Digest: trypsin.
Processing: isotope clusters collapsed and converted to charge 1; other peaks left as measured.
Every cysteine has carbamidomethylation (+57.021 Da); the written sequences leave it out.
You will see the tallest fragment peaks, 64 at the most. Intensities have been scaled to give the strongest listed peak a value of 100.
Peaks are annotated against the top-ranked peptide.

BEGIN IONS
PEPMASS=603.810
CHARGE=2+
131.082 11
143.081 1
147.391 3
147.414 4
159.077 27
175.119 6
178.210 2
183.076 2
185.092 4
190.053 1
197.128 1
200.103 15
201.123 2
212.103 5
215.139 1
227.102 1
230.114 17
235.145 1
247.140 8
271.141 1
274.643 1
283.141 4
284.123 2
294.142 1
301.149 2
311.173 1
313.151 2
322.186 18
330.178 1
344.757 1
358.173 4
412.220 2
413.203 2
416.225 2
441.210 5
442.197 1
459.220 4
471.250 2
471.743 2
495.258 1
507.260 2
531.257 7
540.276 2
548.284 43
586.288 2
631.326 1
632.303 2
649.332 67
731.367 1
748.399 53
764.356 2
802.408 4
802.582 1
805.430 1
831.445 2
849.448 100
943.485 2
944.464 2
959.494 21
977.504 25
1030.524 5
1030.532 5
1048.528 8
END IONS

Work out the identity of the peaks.
mz,ion
131.082,a2+
143.081,internal AA
159.077,b2+
175.119,y1+
200.103,internal AQ
201.123,internal TV
212.103,b3-H2O+
227.102,internal PE
230.114,b3+
271.141,internal AAQ
283.141,internal AQT-H2O
301.149,internal AQT
322.186,y2+
330.178,a4+
358.173,b4+
416.225,y7-H2O++
441.210,b5-H2O+
442.197,b5-NH3+
459.220,b5+
531.257,y4-NH3+
540.276,b6-H2O+
548.284,y4+
631.326,y5-H2O+
632.303,y5-NH3+
649.332,y5+
731.367,y6-NH3+
748.399,y6+
849.448,y7+
959.494,y8-H2O+
977.504,y8+
1030.532,y9-H2O+

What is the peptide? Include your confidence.
1. SAAQTVTPEFR (confidence 99%)

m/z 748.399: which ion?
The ion observed at m/z 748.399 is y6+. It represents the last 6 residues (VTPEFR), charge 1+.

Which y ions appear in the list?
y1, y2, y4, y5, y6, y7 and y8.